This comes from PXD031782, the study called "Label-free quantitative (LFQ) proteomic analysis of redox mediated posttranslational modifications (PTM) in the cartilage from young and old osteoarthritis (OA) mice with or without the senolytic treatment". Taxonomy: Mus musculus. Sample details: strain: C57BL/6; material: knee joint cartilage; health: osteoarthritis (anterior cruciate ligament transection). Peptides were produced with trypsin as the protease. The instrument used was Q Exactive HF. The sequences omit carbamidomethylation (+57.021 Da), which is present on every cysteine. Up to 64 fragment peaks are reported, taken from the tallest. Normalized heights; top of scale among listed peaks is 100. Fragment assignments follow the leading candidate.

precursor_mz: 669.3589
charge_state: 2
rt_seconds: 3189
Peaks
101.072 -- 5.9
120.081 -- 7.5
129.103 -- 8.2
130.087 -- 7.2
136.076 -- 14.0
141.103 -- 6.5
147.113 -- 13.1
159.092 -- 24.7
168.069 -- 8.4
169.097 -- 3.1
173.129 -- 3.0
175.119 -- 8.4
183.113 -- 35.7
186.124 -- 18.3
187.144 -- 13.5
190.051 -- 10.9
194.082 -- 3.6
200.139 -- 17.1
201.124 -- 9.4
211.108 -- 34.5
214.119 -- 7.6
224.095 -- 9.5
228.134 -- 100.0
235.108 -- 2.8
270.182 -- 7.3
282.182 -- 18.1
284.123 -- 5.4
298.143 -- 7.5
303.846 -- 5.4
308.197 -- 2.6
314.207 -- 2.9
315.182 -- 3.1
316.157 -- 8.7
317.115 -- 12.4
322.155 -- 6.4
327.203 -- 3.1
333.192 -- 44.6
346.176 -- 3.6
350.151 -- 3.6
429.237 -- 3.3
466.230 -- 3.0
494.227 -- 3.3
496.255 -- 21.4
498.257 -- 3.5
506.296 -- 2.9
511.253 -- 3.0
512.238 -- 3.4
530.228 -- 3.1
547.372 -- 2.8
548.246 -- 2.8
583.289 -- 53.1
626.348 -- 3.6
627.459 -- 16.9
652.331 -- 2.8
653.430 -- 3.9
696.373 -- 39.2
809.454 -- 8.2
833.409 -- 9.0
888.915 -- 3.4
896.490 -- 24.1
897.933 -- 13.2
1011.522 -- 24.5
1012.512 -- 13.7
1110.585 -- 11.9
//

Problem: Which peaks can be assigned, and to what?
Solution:
y1-H2O 129.103
y1-NH3 130.087
immonium Y 136.076
y1 147.113
immonium W 159.092
internal-SI-CO 173.129
internal-SI-H2O 183.113
internal-NV-CO 186.124
a2 200.139
internal-SI 201.124
b2-NH3 211.108
internal-NV 214.119
b2 228.134
internal-SII 314.207
y2-H2O 315.182
internal-YW-CO 322.155
b3 327.203
y2 333.192
internal-YW 350.151
internal-DSII 429.237
y3 496.255
b5-H2O 511.253
b5-NH3 512.238
y4 583.289
y5 696.373
y6 809.454
y7 896.490
y8 1011.522
y9 1110.585

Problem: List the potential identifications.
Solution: LNVDSIISYWK (high)

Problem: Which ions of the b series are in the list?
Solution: b2 and b3.